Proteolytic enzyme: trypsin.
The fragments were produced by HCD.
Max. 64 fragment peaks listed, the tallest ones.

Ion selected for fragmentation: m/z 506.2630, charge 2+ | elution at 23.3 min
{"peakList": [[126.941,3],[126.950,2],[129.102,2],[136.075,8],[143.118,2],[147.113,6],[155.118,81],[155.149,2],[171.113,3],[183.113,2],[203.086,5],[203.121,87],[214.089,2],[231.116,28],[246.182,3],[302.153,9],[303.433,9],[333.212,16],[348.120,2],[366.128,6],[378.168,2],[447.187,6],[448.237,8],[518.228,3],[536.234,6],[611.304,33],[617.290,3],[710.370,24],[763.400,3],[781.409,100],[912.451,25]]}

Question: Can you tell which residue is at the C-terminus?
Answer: Lysine, i.e. K.

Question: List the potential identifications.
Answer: VMAVYDSVK 99%

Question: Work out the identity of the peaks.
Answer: [(129.102, "y1-H2O"), (136.075, "immonium Y"), (143.118, "int AV-CO"), (147.113, "y1"), (171.113, "int AV"), (203.086, "int MA"), (203.121, "a2"), (231.116, "b2"), (246.182, "y2"), (302.153, "b3"), (333.212, "y3"), (348.120, "int YDS-H2O"), (366.128, "int YDS"), (378.168, "int VYD"), (448.237, "y4"), (611.304, "y5"), (710.370, "y6"), (763.400, "y7-H2O"), (781.409, "y7"), (912.451, "y8")]

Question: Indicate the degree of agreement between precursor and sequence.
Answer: Calculated m/z: 506.2626; error: +0.8 ppm.

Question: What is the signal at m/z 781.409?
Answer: That peak, m/z 781.409, is y7: the last 7 residues (AVYDSVK), charge 1+.